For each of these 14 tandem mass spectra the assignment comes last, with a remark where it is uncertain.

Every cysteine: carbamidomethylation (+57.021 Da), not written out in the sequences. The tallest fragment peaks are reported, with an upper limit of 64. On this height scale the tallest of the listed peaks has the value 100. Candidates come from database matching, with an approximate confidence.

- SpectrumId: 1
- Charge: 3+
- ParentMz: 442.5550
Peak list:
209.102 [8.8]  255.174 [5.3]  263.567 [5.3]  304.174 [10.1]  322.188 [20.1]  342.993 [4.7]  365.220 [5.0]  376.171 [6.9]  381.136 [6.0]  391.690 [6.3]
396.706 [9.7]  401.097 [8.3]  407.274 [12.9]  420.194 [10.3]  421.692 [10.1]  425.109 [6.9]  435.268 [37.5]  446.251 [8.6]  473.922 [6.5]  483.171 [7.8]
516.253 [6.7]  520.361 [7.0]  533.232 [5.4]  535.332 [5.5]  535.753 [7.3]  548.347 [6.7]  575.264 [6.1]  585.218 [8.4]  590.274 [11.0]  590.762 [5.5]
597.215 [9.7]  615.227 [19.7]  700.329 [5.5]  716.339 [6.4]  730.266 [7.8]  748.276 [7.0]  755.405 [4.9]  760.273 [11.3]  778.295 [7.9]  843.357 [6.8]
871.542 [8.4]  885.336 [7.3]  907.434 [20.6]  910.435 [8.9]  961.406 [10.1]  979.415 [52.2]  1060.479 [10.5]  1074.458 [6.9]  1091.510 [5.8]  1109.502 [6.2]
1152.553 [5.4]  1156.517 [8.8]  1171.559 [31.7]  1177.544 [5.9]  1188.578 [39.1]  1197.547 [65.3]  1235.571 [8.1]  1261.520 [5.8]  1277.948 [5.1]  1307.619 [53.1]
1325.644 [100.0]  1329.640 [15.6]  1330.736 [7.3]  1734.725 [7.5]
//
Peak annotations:
m/z 209.10: b2
m/z 304.17: b3-H2O
m/z 322.19: b3
m/z 381.14: y6-NH3(2+)
m/z 407.27: a4
m/z 435.27: b4
m/z 548.35: b5
m/z 590.27: b10(2+)
m/z 597.22: y5-H2O
m/z 615.23: y5
m/z 760.27: y6-H2O
m/z 778.30: y6
m/z 961.41: b8-H2O
m/z 979.42: b8
m/z 1171.56: y10-NH3
m/z 1188.58: y10
m/z 1325.64: parent
Ranking: {"HALIIYDDLSK with a potassium ion in place of a proton (+37.956 Da) (unlocalised)": "90%"}
Measured neutral mass: 1324.643 Da

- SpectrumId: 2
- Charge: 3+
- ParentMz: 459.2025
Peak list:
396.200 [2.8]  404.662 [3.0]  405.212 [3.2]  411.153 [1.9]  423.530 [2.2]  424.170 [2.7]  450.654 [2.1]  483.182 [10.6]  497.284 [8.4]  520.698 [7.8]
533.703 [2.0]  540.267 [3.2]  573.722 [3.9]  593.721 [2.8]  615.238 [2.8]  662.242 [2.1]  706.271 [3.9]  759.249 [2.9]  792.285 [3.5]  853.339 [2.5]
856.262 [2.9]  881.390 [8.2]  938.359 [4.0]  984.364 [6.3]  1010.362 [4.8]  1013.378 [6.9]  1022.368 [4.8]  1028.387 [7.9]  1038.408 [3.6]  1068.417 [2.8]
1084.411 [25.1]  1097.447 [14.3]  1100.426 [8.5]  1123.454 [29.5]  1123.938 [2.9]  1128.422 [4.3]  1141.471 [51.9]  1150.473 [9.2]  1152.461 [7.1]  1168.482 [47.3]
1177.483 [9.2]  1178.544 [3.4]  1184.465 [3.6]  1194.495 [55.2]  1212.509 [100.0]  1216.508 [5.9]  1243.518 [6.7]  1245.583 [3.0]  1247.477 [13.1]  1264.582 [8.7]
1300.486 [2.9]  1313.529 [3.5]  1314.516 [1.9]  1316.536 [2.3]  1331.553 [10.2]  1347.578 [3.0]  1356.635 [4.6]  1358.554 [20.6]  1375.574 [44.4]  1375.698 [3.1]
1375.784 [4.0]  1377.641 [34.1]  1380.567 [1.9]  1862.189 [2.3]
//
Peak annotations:
m/z 540.27: y4
m/z 1028.39: y8
m/z 1100.43: a9
m/z 1123.45: y9-H2O
m/z 1128.42: b9
m/z 1141.47: y9
m/z 1194.50: y10-H2O
m/z 1212.51: y10
m/z 1375.57: parent
Ranking: {"YALYDATYETK with a potassium ion in place of a proton (+37.956 Da) (unlocalised)": "65%"}
Measured neutral mass: 1374.586 Da

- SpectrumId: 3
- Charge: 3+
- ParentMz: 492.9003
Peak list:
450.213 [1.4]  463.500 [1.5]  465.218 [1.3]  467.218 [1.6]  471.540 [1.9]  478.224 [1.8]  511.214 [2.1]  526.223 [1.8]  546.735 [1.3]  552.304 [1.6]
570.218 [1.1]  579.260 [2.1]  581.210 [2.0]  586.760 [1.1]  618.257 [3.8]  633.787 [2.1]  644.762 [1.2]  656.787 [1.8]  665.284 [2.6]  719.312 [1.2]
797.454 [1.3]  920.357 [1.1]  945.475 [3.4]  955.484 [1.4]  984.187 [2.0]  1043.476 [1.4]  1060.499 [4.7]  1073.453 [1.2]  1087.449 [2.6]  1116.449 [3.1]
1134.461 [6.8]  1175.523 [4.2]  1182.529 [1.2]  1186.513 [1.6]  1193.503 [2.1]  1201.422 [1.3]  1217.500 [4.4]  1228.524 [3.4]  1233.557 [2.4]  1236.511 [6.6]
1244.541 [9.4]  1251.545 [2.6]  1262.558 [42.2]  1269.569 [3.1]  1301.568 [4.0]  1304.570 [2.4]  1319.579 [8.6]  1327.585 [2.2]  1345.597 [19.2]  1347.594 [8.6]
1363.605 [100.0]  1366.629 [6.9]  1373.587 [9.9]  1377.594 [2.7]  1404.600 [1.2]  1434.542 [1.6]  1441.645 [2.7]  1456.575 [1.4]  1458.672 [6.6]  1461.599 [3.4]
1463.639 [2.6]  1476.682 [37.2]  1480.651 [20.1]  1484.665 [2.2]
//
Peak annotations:
m/z 579.26: y9-H2O(2+)
m/z 656.79: b11-H2O(2+)
m/z 945.48: y7
m/z 1043.48: y8-NH3
m/z 1060.50: y8
m/z 1175.52: y9
m/z 1244.54: y10-H2O
m/z 1262.56: y10
m/z 1345.60: y11-H2O
m/z 1363.61: y11
m/z 1476.68: parent
Ranking: {"LTSDDVKEQIYK + a calcium ion in place of two protons (+37.947 Da) (site open)": "35%"}
Measured neutral mass: 1475.679 Da

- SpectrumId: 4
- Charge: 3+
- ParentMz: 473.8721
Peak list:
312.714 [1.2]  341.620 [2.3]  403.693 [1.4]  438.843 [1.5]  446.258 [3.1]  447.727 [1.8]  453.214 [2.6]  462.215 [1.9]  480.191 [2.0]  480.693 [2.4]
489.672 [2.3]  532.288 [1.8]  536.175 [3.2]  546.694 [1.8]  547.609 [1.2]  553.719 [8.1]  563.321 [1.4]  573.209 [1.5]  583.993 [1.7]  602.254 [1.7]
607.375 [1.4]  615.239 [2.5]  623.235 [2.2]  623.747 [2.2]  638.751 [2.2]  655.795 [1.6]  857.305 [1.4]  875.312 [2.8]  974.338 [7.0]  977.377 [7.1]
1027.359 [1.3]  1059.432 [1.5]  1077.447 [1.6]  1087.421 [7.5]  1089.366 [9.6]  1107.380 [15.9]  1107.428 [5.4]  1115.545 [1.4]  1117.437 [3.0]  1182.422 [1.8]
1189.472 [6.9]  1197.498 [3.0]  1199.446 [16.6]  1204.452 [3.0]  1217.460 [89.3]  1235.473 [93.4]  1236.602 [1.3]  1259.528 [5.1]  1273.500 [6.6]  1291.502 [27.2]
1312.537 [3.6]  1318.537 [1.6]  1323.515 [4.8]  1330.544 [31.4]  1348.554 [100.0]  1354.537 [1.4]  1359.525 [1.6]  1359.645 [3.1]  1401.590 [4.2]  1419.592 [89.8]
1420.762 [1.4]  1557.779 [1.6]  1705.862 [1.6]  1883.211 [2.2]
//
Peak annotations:
m/z 446.26: y4
m/z 553.72: y9(2+)
m/z 974.34: b8
m/z 1059.43: a9
m/z 1087.42: b9
m/z 1199.45: b10-NH3
m/z 1217.46: y10-H2O
m/z 1235.47: y10
m/z 1273.50: b11
m/z 1330.54: y11-H2O
m/z 1348.55: y11
m/z 1419.59: parent
Ranking: {"ALEESNYELEGK with a potassium ion in place of a proton (+37.956 Da); the site is not settled": "75%"}
Measured neutral mass: 1418.594 Da

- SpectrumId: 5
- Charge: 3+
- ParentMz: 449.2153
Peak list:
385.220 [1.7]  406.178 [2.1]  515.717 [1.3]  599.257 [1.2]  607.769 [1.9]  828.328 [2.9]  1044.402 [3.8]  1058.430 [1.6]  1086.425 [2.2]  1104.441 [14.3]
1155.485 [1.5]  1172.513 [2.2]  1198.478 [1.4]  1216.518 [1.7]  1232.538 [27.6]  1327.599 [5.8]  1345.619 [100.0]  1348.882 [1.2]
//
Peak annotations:
m/z 385.22: y3-NH3
m/z 607.77: y9-H2O(2+)
m/z 1058.43: b8
m/z 1086.43: y8-H2O
m/z 1104.44: y8
m/z 1232.54: y9
Ranking: {"IKFEMEQNLR with a potassium ion in place of a proton (+37.956 Da); the site is not settled": "40%"}
Measured neutral mass: 1344.624 Da

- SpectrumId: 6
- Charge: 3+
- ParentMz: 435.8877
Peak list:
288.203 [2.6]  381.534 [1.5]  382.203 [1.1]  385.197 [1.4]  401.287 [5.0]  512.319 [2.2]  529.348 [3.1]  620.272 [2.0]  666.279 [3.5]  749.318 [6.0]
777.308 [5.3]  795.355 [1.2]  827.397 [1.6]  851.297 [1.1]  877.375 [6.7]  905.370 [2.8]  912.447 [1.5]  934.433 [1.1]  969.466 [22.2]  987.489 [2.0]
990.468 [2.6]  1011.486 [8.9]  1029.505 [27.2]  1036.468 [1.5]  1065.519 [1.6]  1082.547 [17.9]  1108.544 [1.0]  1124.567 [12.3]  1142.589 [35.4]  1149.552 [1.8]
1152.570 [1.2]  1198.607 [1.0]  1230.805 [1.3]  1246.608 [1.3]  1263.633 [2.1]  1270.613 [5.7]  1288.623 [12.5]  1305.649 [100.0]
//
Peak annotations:
m/z 288.20: y2
m/z 381.53: y9(3+)
m/z 401.29: y3
m/z 512.32: y4-NH3
m/z 529.35: y4
m/z 749.32: a6
m/z 777.31: b6
m/z 877.38: a7
m/z 905.37: b7
m/z 1011.49: y8-H2O
m/z 1029.51: y8
m/z 1124.57: y9-H2O
m/z 1142.59: y9
m/z 1305.65: parent
Ranking: {"YLGYLEQLLR + a calcium ion in place of two protons (+37.947 Da) (site open)": "90%"}
Measured neutral mass: 1304.641 Da

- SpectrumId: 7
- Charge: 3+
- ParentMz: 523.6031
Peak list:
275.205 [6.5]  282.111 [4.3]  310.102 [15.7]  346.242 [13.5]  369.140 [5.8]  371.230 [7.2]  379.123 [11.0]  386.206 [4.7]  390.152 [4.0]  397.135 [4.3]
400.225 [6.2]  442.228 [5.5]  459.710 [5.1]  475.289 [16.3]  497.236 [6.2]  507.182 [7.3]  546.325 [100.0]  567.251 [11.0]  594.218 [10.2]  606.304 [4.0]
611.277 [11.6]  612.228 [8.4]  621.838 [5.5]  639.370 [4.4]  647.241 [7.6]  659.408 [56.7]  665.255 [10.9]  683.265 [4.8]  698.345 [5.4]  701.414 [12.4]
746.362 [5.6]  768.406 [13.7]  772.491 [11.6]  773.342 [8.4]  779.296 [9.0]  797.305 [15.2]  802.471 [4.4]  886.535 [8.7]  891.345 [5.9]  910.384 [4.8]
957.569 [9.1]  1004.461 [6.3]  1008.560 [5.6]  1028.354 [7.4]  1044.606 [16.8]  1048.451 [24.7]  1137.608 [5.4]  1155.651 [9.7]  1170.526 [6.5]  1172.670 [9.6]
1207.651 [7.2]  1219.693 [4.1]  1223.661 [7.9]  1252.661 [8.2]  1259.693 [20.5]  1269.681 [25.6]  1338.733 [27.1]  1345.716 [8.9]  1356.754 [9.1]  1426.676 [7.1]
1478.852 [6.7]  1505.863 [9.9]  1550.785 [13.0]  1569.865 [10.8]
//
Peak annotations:
m/z 275.21: y2
m/z 282.11: a3
m/z 310.10: b3
m/z 346.24: y3
m/z 369.14: a4
m/z 379.12: b4-H2O
m/z 386.21: internal SANL
m/z 397.14: b4
m/z 475.29: y4
m/z 507.18: b5-H2O
m/z 546.33: y5
m/z 594.22: b6-H2O
m/z 612.23: b6
m/z 621.84: y12-NH3(2+)
m/z 659.41: y6
m/z 665.26: b7-H2O
m/z 683.27: b7
m/z 772.49: y7
m/z 779.30: b8-H2O
m/z 797.31: b8
m/z 886.54: y8
m/z 910.38: b9
m/z 957.57: y9
m/z 1044.61: y10
m/z 1155.65: y11-NH3
m/z 1172.67: y11
m/z 1259.69: y12
m/z 1338.73: y13-H2O
m/z 1356.75: y13
Ranking: {"D[Dehydrated]DPSQSANLLAEAKK": "40%", "DD[Dehydrated]PSQSANLLAEAKK": "40%", "DDPS[Dehydrated]QSANLLAEAKK": "10%"}
The fragments leave the site open.
Measured neutral mass: 1567.787 Da

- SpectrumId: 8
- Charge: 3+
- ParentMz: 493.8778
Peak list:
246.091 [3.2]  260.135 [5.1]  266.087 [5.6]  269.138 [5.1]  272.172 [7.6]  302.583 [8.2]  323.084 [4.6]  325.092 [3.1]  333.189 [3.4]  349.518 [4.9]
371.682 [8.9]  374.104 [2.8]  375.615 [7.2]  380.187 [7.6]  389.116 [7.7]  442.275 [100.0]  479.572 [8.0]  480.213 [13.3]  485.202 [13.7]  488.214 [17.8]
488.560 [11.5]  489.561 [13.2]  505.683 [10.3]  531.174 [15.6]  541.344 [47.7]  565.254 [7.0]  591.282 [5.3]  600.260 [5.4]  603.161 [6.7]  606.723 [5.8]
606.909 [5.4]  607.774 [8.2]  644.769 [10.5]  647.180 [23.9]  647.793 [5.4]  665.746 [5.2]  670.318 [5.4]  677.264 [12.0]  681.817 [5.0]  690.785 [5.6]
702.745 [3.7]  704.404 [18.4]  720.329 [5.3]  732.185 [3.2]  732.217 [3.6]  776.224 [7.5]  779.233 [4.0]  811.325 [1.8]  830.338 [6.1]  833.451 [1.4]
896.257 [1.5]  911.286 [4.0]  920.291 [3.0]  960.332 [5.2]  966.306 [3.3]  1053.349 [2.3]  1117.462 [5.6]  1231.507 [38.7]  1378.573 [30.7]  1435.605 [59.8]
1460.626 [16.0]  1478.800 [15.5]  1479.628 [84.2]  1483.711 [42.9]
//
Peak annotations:
m/z 272.17: y2
m/z 442.28: y4
m/z 485.20: y8-NH3(2+)
m/z 541.34: y5
m/z 647.18: b5
m/z 704.40: y6
m/z 776.22: b6
m/z 833.45: y7
m/z 1117.46: y9
m/z 1231.51: y10
m/z 1378.57: y11
m/z 1479.63: parent
Ranking: {"TFNMDEYVGLPR, carrying a calcium ion in place of two protons (+37.947 Da) at an undetermined site": "90%"}
Measured neutral mass: 1478.612 Da

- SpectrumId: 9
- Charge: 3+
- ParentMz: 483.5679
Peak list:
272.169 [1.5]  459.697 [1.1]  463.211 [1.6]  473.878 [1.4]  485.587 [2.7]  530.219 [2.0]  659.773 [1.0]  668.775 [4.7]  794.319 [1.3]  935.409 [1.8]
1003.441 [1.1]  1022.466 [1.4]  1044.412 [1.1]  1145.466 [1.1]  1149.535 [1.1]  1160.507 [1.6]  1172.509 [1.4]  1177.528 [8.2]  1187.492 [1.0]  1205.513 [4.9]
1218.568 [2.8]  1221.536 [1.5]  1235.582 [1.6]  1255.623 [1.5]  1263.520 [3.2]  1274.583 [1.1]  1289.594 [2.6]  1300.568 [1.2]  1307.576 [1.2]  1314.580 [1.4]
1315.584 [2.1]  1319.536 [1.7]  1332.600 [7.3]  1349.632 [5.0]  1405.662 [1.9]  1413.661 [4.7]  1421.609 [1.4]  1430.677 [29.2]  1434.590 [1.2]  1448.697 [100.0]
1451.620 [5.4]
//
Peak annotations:
m/z 272.17: y2
m/z 463.21: y7(2+)
m/z 794.32: y6-H2O
m/z 1022.47: y8
m/z 1149.54: a10
m/z 1160.51: b10-NH3
m/z 1177.53: b10
m/z 1218.57: y10-NH3
m/z 1235.58: y10
m/z 1274.58: b11
m/z 1332.60: y11-NH3
m/z 1349.63: y11
m/z 1448.70: parent
Ranking: {"VNGRPLEMIEPR and a calcium ion in place of two protons (+37.947 Da), position not fixed by the fragments": "90%"}
Measured neutral mass: 1447.682 Da

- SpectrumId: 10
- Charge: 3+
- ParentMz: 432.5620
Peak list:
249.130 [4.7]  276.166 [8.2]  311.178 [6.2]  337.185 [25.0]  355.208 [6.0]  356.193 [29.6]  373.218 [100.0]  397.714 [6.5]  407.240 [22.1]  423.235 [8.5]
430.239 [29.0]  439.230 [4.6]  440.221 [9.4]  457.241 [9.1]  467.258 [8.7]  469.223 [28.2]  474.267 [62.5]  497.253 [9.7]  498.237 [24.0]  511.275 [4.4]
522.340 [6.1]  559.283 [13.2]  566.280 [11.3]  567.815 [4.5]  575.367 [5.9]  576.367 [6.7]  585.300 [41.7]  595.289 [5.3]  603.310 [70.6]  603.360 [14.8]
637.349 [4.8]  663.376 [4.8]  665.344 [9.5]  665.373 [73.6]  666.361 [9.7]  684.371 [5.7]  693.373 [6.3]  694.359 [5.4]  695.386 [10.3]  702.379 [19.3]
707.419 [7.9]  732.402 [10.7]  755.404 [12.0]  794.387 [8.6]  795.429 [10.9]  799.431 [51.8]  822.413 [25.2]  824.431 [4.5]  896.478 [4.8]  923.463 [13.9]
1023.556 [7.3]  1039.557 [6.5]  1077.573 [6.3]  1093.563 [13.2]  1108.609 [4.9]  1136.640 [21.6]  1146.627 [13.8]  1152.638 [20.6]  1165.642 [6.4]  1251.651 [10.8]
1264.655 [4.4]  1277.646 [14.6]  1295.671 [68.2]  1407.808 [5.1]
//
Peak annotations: none made
Ranking: unassigned
Measured neutral mass: 1294.664 Da

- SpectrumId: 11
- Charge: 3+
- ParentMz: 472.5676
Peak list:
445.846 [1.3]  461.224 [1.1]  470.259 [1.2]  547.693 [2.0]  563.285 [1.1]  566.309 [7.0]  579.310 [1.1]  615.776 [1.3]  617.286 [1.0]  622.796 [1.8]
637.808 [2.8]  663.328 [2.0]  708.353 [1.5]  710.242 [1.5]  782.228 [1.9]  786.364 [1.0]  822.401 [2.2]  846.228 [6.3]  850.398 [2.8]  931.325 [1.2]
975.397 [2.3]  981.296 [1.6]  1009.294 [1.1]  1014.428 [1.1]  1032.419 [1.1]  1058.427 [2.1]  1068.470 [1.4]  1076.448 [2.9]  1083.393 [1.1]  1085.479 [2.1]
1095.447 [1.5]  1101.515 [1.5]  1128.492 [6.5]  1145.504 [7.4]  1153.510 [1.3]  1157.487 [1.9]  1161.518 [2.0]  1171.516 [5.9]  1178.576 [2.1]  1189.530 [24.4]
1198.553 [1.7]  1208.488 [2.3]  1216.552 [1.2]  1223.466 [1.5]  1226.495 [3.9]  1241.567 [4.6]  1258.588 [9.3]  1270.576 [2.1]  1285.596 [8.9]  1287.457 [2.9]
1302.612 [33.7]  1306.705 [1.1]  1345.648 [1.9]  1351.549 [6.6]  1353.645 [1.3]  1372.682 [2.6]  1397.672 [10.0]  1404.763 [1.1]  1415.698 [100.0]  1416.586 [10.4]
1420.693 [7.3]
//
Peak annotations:
m/z 566.31: y4
m/z 663.33: y5-NH3
m/z 708.35: parent(2+)
m/z 822.40: a7
m/z 850.40: b7
m/z 975.40: y7
m/z 1058.43: y8-H2O
m/z 1076.45: y8
m/z 1171.52: y9-H2O
m/z 1189.53: y9
m/z 1285.60: y10-NH3
m/z 1302.61: y10
m/z 1415.70: parent
Ranking: {"ILLTQENPFFR, carrying a calcium ion in place of two protons (+37.947 Da) at an undetermined site": "90%"}
Measured neutral mass: 1414.681 Da

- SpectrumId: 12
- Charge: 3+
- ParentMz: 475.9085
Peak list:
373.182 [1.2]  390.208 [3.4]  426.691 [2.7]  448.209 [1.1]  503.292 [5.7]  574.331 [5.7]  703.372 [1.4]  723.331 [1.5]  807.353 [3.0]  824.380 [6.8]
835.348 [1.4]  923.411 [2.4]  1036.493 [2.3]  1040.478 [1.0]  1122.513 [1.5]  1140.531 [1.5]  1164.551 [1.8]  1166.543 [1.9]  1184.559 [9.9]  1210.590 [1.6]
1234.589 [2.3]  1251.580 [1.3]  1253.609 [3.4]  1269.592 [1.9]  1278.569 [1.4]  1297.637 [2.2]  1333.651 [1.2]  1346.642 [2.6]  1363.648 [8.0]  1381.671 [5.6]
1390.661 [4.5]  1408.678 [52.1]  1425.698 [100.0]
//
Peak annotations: none made
Ranking: not identified
Measured neutral mass: 1424.704 Da

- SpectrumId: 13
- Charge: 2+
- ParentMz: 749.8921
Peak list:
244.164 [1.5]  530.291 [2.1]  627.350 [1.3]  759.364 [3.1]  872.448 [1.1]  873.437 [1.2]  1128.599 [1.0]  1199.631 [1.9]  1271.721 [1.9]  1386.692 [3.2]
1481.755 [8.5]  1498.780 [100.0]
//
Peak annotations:
m/z 244.16: y2
m/z 530.29: y5
m/z 627.35: b6
m/z 759.36: y7
m/z 872.45: y8
m/z 1128.60: y10
m/z 1199.63: y11
m/z 1498.78: parent
Ranking: {"LGEAQKLNDSQAPK": "90%"}
Modified residues: none
Precursor mass error: -6.1 ppm
Measured neutral mass: 1497.770 Da
Termini: one end was not made by the enzyme

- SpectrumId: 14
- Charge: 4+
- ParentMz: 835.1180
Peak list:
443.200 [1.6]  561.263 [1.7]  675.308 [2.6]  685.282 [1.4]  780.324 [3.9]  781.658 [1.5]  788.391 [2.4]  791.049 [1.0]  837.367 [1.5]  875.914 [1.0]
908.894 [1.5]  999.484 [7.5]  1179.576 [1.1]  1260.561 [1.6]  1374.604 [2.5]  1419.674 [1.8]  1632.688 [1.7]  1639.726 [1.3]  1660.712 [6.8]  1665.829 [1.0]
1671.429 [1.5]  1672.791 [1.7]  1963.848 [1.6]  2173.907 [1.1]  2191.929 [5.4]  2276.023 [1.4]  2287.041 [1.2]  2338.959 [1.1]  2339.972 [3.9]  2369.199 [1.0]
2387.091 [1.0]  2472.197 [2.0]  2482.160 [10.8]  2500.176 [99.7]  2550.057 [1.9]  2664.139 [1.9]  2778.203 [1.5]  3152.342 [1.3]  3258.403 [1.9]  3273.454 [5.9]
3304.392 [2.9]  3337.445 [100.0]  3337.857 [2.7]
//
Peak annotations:
m/z 443.20: y7-NH3(2+)
m/z 561.26: y4
m/z 675.31: y5
m/z 788.39: y6
m/z 908.89: y14(2+)
m/z 999.48: y8
m/z 1260.56: y10
m/z 1374.60: b12
m/z 1963.85: y15
m/z 2173.91: b18-H2O
m/z 2191.93: b18
m/z 2338.96: b19
m/z 2387.09: y19-H2O
m/z 2550.06: b21
m/z 3337.45: parent
Ranking: {"ADNNFNKEQQNAFYEILNM[Oxidation]PNLNEEQR plus a potassium ion in place of a proton (+37.956 Da), site not determined": "40%"}
Measured neutral mass: 3336.443 Da

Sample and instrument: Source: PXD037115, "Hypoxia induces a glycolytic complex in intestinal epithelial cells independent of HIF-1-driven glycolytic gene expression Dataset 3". Sample origin: Homo sapiens. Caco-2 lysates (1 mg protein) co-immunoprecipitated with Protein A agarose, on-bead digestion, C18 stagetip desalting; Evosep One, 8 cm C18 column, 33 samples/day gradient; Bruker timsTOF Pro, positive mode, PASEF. Proteins were digested with trypsin. Fragment peaks have been charge-reduced to 1+ wherever their charge could be determined.